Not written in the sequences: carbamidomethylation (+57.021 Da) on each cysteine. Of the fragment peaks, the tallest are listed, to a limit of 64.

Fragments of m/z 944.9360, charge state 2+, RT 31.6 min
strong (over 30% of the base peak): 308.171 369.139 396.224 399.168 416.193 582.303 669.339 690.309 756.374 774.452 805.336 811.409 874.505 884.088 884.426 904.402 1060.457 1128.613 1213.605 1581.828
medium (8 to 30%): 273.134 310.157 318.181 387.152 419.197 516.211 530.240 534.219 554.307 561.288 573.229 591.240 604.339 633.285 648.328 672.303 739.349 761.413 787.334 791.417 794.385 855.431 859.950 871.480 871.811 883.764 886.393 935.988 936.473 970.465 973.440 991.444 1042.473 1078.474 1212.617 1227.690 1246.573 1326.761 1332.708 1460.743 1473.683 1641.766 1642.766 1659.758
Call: EAADFGVDVSSPAINWPN
How sure: high, 99%
Elemental formula: C84H121N21O29; Theoretical neutral mass: 1887.8639 Da; Cleavages seen: 12 of 17; Precursor neutral mass: 1887.857 Da; Specificity: one end was not made by the enzyme
Peak assignments: b4-H2O (369.14); b4 (387.15); internal PAIN (396.22); y3-NH3 (399.17); y3 (416.19); b5-H2O (516.21); y4 (530.24); b5 (534.22); b6-H2O (573.23); internal PAINW (582.30); b6 (591.24); b7-H2O (672.30); b7 (690.31); b8-H2O (787.33); y7-NH3 (794.39); b8 (805.34); y7 (811.41); b9-H2O (886.39); b9 (904.40); b10-H2O (973.44); b10 (991.44); b11-H2O (1060.46); b11 (1078.47); b13 (1246.57); b15 (1473.68); b16-H2O (1641.77); b16-H2O isotope (1642.77); b16 (1659.76)

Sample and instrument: Sampled organism(s): Myxococcus xanthus. Conditions of this sample: material: cells; treatment: biotin 100 µM and cephalexin 35 µg/ml; time: 4 h; medium: 1% CTT liquid medium; extract: streptavidin enrichment of biotinylated proteins, on-bead tryptic digest. The digestion used trypsin. The measurements used Orbitrap Exploris 480 as the mass spectrometer and HCD for fragmentation.